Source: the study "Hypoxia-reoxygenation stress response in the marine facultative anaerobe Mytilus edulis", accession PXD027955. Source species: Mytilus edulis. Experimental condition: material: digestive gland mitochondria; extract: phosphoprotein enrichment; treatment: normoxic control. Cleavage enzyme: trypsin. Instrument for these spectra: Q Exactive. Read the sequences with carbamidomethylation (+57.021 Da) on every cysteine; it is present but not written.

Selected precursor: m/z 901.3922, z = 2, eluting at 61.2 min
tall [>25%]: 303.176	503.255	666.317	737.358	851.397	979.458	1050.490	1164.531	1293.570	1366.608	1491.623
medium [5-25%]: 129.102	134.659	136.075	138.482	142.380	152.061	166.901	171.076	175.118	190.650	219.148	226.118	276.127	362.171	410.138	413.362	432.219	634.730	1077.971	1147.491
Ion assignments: 979.458 y(8); 1050.490 y(9); 851.397 y(7); 1164.531 y(10); 503.255 y(4); 666.317 y(5); 303.176 y(2); 737.358 y(6); 1293.570 y(11); 175.118 y(1); 410.138 internal FDM(ox); 219.148 a(2); 362.171 b(3); 432.219 y(3); 136.075 immonium Y
Best hit: VFDM(ox)ENAQNAYAEQR (99%)
PTMs: oxidation on M4
Chemical formula: C75H112N22O28S
Calculated mass: 1800.7737 Da
Precursor mass error: -2.1 ppm
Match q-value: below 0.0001
Residues the ladder does not order: V1-D3